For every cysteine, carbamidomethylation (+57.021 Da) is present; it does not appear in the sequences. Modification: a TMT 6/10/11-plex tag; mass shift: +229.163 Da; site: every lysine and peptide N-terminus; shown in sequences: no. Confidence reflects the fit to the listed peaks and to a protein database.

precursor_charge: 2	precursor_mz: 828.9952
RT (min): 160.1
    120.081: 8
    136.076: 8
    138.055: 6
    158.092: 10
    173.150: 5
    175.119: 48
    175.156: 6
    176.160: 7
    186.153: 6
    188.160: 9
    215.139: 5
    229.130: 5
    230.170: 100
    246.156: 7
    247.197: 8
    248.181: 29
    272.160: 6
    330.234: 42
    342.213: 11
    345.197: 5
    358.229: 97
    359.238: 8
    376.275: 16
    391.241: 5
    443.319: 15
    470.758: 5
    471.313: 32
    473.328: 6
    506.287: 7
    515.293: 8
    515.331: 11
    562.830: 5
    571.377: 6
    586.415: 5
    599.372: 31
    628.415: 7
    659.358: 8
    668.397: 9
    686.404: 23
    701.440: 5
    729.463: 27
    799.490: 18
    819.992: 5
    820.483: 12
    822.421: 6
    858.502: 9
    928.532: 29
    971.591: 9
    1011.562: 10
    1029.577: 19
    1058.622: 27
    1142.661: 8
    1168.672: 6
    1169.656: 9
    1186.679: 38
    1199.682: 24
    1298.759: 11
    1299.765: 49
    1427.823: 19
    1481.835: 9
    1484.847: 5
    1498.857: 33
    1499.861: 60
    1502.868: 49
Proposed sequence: QIQSLETLGVLAR (confidence 99%)
PTMs: only the fixed ones
Calculated mass: 1655.9773 Da
Intensity explained: 69%
Stretches of unproven order: none
Marked peaks: 158.092 -> y(1)-NH3 | 175.119 -> y(1) | 215.139 -> int TL | 229.130 -> y(2)-NH3 | 230.170 -> whole tag | 246.156 -> y(2) | 272.160 -> int TLG | 330.234 -> a(1) | 342.213 -> y(3)-NH3 | 358.229 -> b(1) | 359.238 -> y(3) | 443.319 -> a(2) | 471.313 -> b(2) | 515.331 -> y(5) | 571.377 -> a(3) | 599.372 -> b(3) | 628.415 -> y(6) | 668.397 -> b(4)-H2O | 686.404 -> b(4) | 729.463 -> y(7) | 799.490 -> b(5) | 819.992 -> parent-H2O^2+ | 820.483 -> parent-NH3^2+ | 858.502 -> y(8) | 928.532 -> b(6) | 971.591 -> y(9) | 1011.562 -> b(7)-H2O | 1029.577 -> b(7) | 1058.622 -> y(10) | 1142.661 -> b(8) | 1168.672 -> y(11)-H2O | 1169.656 -> y(11)-NH3 | 1186.679 -> y(11) | 1199.682 -> b(9) | 1298.759 -> b(10) | 1299.765 -> y(12)

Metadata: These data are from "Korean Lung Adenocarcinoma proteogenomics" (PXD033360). Species: Homo sapiens. Experimental condition: material: lung tissue; clinical group: never-smoker lung adenocarcinoma without EGFR or ALK alteration; extract: tryptic peptides, high-pH reversed-phase fraction, global proteome; fraction: 7. The sample was digested using trypsin. Mass spectrometer Q Exactive, fragmentation HCD.